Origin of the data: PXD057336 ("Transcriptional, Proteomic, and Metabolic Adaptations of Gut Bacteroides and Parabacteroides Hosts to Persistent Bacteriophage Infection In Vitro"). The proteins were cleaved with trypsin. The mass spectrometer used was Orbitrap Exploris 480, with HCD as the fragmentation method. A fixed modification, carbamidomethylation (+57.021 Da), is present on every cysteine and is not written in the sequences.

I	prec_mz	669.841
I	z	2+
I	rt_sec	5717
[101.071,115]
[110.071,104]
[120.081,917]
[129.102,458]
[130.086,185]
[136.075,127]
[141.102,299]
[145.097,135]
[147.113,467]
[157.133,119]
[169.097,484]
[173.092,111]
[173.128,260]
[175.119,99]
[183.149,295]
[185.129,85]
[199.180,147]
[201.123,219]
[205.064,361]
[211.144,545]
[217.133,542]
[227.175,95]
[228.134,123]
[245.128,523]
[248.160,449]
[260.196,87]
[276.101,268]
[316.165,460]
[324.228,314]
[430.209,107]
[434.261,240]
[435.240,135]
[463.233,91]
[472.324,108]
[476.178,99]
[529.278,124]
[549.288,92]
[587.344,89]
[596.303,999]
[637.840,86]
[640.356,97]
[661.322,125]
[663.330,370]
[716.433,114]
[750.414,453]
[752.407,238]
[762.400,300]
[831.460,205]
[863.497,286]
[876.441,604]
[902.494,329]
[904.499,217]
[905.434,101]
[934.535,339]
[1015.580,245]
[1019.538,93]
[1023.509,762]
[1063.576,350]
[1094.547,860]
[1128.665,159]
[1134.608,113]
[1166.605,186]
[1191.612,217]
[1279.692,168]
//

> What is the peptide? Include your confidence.
1. M[+15.9949]GAEAIYDLLAR (prob. 99%)

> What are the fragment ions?
y1 +R	175.119
y4 +LLA	472.324
y5 +D	587.344
y6 +Y	750.414
y7 +I	863.497
y8 +A	934.535
y9 +E	1063.576
y10 +A	1134.608
b2 +M[+15.9949]G	205.064
b3 +A	276.101
b5 +EA	476.178
parent-CH4SO^2	637.840
parent-NH3^2	661.322
immonium Y	136.075